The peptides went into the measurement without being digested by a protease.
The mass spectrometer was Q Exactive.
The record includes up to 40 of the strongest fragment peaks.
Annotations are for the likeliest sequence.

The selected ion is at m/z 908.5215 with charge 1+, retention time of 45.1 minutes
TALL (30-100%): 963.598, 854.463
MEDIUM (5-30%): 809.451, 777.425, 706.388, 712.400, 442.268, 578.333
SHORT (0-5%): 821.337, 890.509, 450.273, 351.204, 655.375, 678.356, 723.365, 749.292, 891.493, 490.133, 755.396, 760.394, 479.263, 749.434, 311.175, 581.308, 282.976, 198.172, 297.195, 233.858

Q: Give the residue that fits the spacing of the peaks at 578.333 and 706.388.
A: The gap is 128.055, which matches glutamine (Q), residue mass 128.059.

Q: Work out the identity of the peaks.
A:
ion	m/z
y8	809.45
b8	777.43
b7	706.39
y7	712.40
b6	578.33
precursor-H2O	890.51
b5	450.27
b4	351.20
y6	655.38
precursor-NH3	891.49
b8-NH3	760.39
internal PGPVQ	479.26
a8	749.43

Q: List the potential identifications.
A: VPGPVQQAL (prob. 99%)

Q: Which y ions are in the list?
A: y6, y7 and y8.

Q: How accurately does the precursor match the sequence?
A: By calculation the m/z is 908.5200, which means an error of +1.7 ppm.

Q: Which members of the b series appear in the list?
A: b4, b5, b6, b7 and b8.